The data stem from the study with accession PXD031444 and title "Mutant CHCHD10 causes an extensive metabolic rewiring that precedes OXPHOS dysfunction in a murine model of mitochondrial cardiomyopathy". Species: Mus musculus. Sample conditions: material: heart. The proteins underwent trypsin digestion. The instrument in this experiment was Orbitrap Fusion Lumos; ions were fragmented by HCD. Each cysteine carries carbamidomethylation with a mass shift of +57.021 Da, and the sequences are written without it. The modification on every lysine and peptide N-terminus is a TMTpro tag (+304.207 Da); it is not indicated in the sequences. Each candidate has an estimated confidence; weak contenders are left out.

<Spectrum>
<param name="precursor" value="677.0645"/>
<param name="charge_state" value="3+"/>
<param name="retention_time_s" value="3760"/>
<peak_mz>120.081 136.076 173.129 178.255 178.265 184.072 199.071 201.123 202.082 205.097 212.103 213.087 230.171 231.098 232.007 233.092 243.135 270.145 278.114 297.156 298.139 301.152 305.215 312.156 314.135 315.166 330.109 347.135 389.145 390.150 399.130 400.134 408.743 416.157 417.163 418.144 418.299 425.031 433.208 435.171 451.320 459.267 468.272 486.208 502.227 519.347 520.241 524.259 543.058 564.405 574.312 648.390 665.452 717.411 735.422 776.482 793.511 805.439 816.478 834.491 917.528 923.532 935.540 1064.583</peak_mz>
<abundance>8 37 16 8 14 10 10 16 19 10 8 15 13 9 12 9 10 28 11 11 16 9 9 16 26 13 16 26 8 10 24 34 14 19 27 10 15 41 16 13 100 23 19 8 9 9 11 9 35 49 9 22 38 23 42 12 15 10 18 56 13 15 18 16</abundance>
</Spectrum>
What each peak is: 301.152 [TAQ internal]; 305.215 [tag ion]; 418.299 [b1]; 451.320 [y1]; 519.347 [b2]; 564.405 [y2]; 648.390 [b3]; 665.452 [y3]; 717.411 [b4-H2O]; 735.422 [b4]; 776.482 [y4-NH3]; 793.511 [y4]; 816.478 [b5-H2O]; 834.491 [b5]; 917.528 [b6-H2O]; 935.540 [b6]; 1064.583 [b7]
Potential peptides:
  ITESVTETAQTIK	almost certain
Modifications: only the fixed ones; Molecular formula: C76[13C]14H155N17[15N]4O30; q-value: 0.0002; Protein's organism: Mus musculus; Order not fixed by the main ion series: T8-A9